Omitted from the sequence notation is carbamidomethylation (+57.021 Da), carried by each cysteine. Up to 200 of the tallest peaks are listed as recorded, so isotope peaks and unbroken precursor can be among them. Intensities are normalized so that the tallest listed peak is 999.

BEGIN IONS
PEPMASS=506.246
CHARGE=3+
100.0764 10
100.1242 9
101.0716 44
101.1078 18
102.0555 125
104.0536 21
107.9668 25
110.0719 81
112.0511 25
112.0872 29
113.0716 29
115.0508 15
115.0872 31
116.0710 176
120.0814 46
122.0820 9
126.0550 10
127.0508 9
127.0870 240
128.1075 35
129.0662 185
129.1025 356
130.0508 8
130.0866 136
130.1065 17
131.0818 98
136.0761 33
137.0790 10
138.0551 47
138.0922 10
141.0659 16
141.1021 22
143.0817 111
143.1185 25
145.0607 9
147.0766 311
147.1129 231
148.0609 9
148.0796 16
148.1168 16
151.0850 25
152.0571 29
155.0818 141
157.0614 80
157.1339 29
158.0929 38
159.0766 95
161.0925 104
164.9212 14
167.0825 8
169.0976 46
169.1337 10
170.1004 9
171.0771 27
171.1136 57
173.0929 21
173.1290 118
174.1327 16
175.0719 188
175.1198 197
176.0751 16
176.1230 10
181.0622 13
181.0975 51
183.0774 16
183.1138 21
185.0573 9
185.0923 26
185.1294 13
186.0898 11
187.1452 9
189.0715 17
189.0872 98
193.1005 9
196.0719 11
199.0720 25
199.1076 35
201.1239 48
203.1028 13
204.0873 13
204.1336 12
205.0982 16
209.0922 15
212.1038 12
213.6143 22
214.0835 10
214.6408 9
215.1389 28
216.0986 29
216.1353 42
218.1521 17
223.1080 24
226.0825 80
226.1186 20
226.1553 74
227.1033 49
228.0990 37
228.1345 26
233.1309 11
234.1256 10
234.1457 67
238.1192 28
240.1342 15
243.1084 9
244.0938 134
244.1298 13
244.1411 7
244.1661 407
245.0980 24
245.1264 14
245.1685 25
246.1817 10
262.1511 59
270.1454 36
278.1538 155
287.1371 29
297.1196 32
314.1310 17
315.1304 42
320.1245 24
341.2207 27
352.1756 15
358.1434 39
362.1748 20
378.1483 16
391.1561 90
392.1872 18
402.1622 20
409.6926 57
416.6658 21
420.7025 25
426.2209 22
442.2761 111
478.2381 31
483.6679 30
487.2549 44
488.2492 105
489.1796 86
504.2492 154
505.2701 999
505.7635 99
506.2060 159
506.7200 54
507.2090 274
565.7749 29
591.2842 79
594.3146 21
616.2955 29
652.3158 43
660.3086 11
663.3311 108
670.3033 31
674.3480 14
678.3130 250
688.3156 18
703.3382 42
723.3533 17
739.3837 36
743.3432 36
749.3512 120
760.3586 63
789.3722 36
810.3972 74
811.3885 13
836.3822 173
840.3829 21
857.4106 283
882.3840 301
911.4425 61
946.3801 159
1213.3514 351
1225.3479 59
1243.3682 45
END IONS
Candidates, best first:
1) NEADLRCM[Oxidation]AVPPK (prob. 0.90)
Formula: C62H105N19O21S2 | Intensity explained: 17% | Protein match: Lariat debranching enzyme (DBR1, Q9UK59) | Taxon: Homo sapiens | Order not fixed by the main ion series: N1-E2, D4-V10
Fragment annotation: 147.1129: y1, 244.1661: y2, 341.2207: y3, 171.1136: y3^2, 244.0938: b2, 315.1304: b3, 129.1025: y1-18, 130.0866: y1-17, 226.1553: y2-18, 226.0825: b2-18, 297.1196: b3-18, 216.0986: a2, 287.1371: a3, 101.1078: imm(K), 102.0555: imm(E), 104.0536: imm(M), 112.0872: imm(R-17), 130.1065: y1-18 M+1, 148.1168: y1 M+1, 245.1685: y2 M+1

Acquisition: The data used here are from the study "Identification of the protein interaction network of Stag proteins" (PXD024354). The sample was prepared from Homo sapiens. Conditions of this sample: strain: HCT116 RAD21-mAID-mClover OsTIR1; material: chromatin-bound protein immunoprecipitate. Proteolysis was carried out with trypsin. For these measurements the instrument was Q Exactive. Fragment peaks have been charge-reduced to 1+ wherever their charge could be determined.